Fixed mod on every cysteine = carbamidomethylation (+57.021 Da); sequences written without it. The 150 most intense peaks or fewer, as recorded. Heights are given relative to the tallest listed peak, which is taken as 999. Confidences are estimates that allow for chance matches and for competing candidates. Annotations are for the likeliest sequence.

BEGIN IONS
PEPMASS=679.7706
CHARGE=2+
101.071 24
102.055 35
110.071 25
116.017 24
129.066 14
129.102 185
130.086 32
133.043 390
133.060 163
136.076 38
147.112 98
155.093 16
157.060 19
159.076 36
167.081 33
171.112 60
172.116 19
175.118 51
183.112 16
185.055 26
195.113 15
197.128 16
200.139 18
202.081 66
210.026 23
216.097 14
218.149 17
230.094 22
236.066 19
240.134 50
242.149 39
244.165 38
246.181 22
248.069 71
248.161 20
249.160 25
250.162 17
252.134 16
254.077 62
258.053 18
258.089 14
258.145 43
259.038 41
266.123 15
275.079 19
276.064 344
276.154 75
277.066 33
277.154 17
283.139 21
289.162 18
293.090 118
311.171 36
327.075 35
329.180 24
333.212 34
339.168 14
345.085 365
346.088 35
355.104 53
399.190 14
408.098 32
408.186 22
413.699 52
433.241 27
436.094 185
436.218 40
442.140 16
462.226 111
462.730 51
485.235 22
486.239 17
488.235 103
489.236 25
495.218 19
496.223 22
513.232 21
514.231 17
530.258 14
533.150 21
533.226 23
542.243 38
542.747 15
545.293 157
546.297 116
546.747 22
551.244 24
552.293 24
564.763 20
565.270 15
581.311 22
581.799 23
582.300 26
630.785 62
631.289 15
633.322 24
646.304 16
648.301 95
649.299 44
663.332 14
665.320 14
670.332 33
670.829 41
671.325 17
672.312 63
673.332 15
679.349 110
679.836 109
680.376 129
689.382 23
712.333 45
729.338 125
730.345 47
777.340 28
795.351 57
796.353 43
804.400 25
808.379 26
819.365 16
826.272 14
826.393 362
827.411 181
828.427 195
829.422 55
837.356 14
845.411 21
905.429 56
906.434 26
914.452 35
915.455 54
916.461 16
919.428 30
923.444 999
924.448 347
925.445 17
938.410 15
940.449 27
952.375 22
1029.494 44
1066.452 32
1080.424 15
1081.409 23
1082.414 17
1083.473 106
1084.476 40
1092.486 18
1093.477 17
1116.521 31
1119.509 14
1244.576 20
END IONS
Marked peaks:
y1 +K	147.112
y2 +E	276.154
y4 +PD	488.235
y6 +PS	672.312
y7 +G	729.338
y8 +P	826.393
y8++	413.699
y9 +P	923.444
y9++	462.226
y10 +C	1083.473
y10++	542.243
b2 +DC	276.064
b3 +C	436.094
b4 +P	533.150
y1-H2O	129.102
y1-NH3	130.086
y2-H2O	258.145
y8-H2O	808.379
y9-H2O	905.429
y10-NH3	1066.452
b2-H2O	258.053
a2	248.069
a3	408.098
int. PP	195.113
int. CP-CO	230.094
int. PPG	252.134
int. CP	258.089
int. PGPS	339.168
int. PPGPS	436.218
int. PGPSPD	551.244
imm E	102.055
imm C(cam)	133.043
b2 isotope	277.066
y2 isotope	277.154
y9++ isotope	462.730
y4 isotope	489.236
y10++ isotope	542.747
y7 isotope	730.345
y9-H2O isotope	906.434
y9 isotope	924.448
y9 2nd isotope	925.445
y10 isotope	1084.476
Best hit: DCCPPGPSPDEK
Confidence: very high
PTMs: only the fixed ones
Elemental formula: C54H83N15O22S2
Monoisotopic mass: 1357.5279 Da
Intensity explained: 50%
Backbone bonds with an ion: 8 of 11
Species: Mus musculus
Observed mass: 1357.527 Da
Order not shown by the fragments: D1-C2, P7-S8, P9-D10

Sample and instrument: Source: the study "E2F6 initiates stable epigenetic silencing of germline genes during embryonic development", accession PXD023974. Sample: Mus musculus. Recorded for this sample: strain: E14TG2a embryonic stem cells; material: nuclear extract; genotype: control (no tagged E2F6); treatment: anti-HA immunoprecipitation. Spectra from Q Exactive Plus.